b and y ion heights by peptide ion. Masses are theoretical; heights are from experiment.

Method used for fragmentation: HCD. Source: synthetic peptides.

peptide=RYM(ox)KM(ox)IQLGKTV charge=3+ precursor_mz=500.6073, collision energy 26
• Mz:118.086; abundance:200; id:y1
• Mz:219.134; abundance:450; id:y2
• Mz:347.229; abundance:70; id:y3
• Mz:371.672; abundance:80; id:b5^2
• Mz:379.742; abundance:40; id:y7^2
• Mz:404.250; abundance:170; id:y4
• Mz:428.214; abundance:210; id:b6^2
• Mz:453.260; abundance:70; id:y8^2
• Mz:467.207; abundance:100; id:b3
• Mz:492.244; abundance:170; id:b7^2
• Mz:517.334; abundance:300; id:y5
• Mz:548.786; abundance:120; id:b8^2
• Mz:577.296; abundance:100; id:b9^2
• Mz:595.302; abundance:310; id:b4
• Mz:641.344; abundance:999; id:b10^2
• Mz:645.393; abundance:140; id:y6
• Mz:691.868; abundance:310; id:b11^2
• Mz:742.337; abundance:60; id:b5
• Mz:758.477; abundance:130; id:y7

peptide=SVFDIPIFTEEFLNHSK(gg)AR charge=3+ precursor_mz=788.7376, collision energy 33
• Mz:175.119; abundance:120; id:y1
• Mz:187.108; abundance:240; id:b2
• Mz:334.176; abundance:60; id:b3
• Mz:449.203; abundance:210; id:b4
• Mz:488.294; abundance:30; id:y3
• Mz:562.287; abundance:50; id:b5
• Mz:575.326; abundance:100; id:y4
• Mz:608.315; abundance:30; id:y9^2
• Mz:672.836; abundance:30; id:y10^2
• Mz:712.385; abundance:100; id:y5
• Mz:723.360; abundance:50; id:y11^2
• Mz:796.894; abundance:320; id:y12^2
• Mz:826.428; abundance:160; id:y6
• Mz:853.436; abundance:80; id:y13^2
• Mz:901.963; abundance:999; id:y14^2
• Mz:939.512; abundance:120; id:y7
• Mz:958.505; abundance:90; id:y15^2
• Mz:1016.018; abundance:40; id:y16^2
• Mz:1086.580; abundance:140; id:y8
• Mz:1089.553; abundance:100; id:y17^2
• Mz:1215.623; abundance:100; id:y9
• Mz:1344.666; abundance:60; id:y10
• Mz:1445.713; abundance:100; id:y11
• Mz:1592.782; abundance:70; id:y12

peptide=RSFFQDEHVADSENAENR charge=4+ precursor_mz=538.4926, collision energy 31
• Mz:175.119; abundance:140; id:y1
• Mz:244.140; abundance:20; id:b2
• Mz:245.124; abundance:50; id:y4^2
• Mz:289.162; abundance:689; id:y2
• Mz:302.146; abundance:50; id:y5^2
• Mz:391.209; abundance:270; id:b3
• Mz:418.204; abundance:729; id:y3
• Mz:489.242; abundance:619; id:y4
• Mz:524.236; abundance:899; id:b8^2
• Mz:538.277; abundance:340; id:b4
• Mz:573.770; abundance:430; id:b9^2
• Mz:603.284; abundance:669; id:y5
• Mz:609.289; abundance:350; id:b10^2
• Mz:666.336; abundance:60; id:b5
• Mz:666.802; abundance:999; id:b11^2
• Mz:710.318; abundance:470; id:b12^2
• Mz:732.327; abundance:20; id:y6
• Mz:774.839; abundance:250; id:b13^2
• Mz:781.363; abundance:220; id:b6
• Mz:831.861; abundance:160; id:b14^2
• Mz:910.405; abundance:240; id:b7
• Mz:1047.464; abundance:110; id:b8
• Mz:1146.533; abundance:40; id:b9

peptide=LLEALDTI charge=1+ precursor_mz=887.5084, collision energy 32
• Mz:132.102; abundance:20; id:y1
• Mz:227.175; abundance:779; id:b2
• Mz:233.150; abundance:190; id:y2
• Mz:348.177; abundance:40; id:y3
• Mz:356.218; abundance:669; id:b3
• Mz:427.255; abundance:999; id:b4
• Mz:461.261; abundance:30; id:y4
• Mz:532.298; abundance:30; id:y5
• Mz:540.339; abundance:130; id:b5
• Mz:655.366; abundance:100; id:b6
• Mz:756.414; abundance:100; id:b7